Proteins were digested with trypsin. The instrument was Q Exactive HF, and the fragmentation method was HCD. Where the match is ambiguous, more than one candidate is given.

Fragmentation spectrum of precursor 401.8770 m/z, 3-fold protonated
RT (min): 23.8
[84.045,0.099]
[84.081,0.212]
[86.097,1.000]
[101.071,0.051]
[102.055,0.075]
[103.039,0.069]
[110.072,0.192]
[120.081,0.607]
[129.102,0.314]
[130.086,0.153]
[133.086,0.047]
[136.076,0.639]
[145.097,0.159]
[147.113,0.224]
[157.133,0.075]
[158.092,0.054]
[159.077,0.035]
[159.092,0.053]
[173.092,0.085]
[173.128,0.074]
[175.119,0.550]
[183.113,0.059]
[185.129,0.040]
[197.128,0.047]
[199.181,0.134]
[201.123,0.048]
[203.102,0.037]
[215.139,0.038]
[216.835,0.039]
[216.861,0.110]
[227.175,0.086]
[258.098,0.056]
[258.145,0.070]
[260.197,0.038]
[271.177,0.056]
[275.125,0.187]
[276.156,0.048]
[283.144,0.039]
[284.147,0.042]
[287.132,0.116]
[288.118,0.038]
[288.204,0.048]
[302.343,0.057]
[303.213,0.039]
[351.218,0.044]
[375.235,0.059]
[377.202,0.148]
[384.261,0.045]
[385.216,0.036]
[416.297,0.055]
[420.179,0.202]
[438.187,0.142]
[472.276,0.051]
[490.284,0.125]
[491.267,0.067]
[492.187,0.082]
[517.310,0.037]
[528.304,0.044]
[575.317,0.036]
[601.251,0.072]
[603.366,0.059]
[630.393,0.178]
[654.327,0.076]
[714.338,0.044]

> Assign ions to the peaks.
  147.113 y1 +K
  276.156 y2 +E
  377.202 y3 +T
  490.284 y4 +L
  603.366 y5 +L
  275.125 b2 +HH
  438.187 b3 +Y
  601.251 b4 +Y
  714.338 b5 +L
  129.102 y1-H2O
  130.086 y1-NH3
  258.145 y2-H2O
  472.276 y4-H2O
  420.179 b3-H2O
  197.128 int. LT-H2O
  199.181 int. LL-CO
  215.139 int. LT
  227.175 int. LL
  84.045 imm. E-H2O
  84.081 imm. K-NH3
  86.097 imm. L/I
  102.055 imm. E
  110.072 imm. H
  136.076 imm. Y

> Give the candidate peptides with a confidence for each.
HHYYLLTEK
Assignment confidence: 99%

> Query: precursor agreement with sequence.
Error in ppm: +0.6 (calculated m/z 401.8767).

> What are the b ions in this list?
b2, b3, b4 and b5.

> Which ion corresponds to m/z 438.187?
The peak at m/z 438.187 belongs to b3, i.e. the first 3 residues (HHY), charge 1+.